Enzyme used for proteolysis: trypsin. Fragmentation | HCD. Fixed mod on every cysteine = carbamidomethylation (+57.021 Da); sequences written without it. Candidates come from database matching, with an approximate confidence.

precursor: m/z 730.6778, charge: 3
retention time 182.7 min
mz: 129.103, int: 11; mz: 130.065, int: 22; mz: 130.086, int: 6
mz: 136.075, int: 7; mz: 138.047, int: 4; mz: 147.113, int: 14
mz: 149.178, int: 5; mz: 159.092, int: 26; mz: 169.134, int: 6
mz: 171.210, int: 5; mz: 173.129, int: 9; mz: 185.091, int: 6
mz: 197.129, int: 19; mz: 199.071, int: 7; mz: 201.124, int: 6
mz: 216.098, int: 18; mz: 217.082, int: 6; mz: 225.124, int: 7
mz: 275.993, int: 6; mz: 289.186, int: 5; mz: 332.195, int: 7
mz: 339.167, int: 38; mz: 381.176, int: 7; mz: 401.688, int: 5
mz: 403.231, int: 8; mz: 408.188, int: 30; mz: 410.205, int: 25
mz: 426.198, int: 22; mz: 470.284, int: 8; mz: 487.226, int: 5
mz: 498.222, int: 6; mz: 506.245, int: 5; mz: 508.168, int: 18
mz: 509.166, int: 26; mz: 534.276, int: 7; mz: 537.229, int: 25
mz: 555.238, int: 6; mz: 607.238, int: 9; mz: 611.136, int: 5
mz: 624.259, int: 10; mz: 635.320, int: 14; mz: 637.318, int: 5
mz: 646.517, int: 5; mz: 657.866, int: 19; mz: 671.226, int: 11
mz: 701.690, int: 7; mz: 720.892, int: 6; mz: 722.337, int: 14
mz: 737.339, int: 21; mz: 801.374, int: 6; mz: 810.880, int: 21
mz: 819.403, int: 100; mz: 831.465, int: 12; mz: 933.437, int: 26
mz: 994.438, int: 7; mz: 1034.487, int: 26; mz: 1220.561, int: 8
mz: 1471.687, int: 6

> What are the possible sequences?
[-17.0265]-QLNSESLSQWTNPSTMANAK
Confidence: 0.99
Runners-up: n/a

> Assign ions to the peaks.
129.103: y1-H2O; 130.086: y1-NH3; 147.113: y1; 159.092: imm(W); 185.091: internal PS; 197.129: a2; 199.071: internal SE-H2O; 201.124: y2-NH3; 216.098: internal SQ; 217.082: internal SE; 225.124: b2; 332.195: y3; 339.167: b3; 401.688: y8-NH3^2; 403.231: y4; 408.188: b4-H2O; 410.205: y8^2; 426.198: b4; 534.276: y5; 537.229: b5-H2O; 555.238: b5; 624.259: b6-H2O; 635.320: y6; 722.337: y7; 737.339: b7-H2O; 819.403: y8; 933.437: y9; 1034.487: y10; 1220.561: y11